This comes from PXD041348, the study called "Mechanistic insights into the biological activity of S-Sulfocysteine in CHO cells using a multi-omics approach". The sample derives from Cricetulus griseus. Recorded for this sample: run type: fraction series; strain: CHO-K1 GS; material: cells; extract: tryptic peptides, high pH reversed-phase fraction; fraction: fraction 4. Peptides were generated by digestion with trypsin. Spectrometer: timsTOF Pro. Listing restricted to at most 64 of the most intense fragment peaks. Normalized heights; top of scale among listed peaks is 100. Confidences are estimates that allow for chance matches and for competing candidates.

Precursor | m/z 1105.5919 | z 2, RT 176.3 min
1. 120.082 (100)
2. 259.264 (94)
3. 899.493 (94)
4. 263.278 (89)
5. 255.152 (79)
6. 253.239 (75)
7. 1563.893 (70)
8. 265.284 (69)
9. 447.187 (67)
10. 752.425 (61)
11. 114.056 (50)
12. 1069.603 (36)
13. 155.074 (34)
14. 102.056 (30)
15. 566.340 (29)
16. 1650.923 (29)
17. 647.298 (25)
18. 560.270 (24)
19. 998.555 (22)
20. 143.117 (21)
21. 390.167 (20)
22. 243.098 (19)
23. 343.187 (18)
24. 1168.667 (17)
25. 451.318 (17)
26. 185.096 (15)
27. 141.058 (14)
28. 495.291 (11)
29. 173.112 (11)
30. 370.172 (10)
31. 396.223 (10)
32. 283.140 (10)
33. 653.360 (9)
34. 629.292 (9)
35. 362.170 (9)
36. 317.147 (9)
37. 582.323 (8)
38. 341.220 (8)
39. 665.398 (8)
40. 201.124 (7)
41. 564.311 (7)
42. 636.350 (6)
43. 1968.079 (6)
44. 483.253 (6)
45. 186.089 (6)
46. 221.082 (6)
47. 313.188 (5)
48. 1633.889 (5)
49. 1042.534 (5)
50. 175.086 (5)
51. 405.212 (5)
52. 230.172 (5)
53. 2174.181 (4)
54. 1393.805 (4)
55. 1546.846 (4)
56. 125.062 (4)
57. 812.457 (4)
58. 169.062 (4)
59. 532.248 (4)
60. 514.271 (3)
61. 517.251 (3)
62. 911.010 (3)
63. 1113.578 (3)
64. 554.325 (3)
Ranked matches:
- (ac)-AEFGISPGQLVAVFWDK(tmtpro), confident
Formula: C99[13C]7H157N21[15N]2O28; Mass error: -2.3 ppm; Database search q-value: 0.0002; Source protein: Anamorsin (Ciapin1, G3HIL4); Taxon: Cricetulus griseus; Residues the ladder does not order: P7-L10
Fragment assignments: 120.08 = imm F; 899.49 = y4; 1563.89 = y11; 447.19 = b4; 752.43 = y3; 114.06 = b1; 1069.60 = y6; 102.06 = imm E; 566.34 = y2; 1650.92 = y12; 647.30 = b6; 560.27 = b5; 998.56 = y5; 390.17 = b3; 243.10 = b2; 1168.67 = y7; 451.32 = y1; 495.29 = internal PGQLV; 370.17 = internal SPGQ; 396.22 = internal PGQL; 283.14 = internal PGQ; 629.29 = b6-H2O; 362.17 = a3; 341.22 = internal QLV; 201.12 = internal IS; 1968.08 = y15; 186.09 = internal GQ; 1633.89 = y12-NH3; 1042.53 = b10; 405.21 = internal FGIS; 1546.85 = y11-NH3; 911.01 = y14²⁺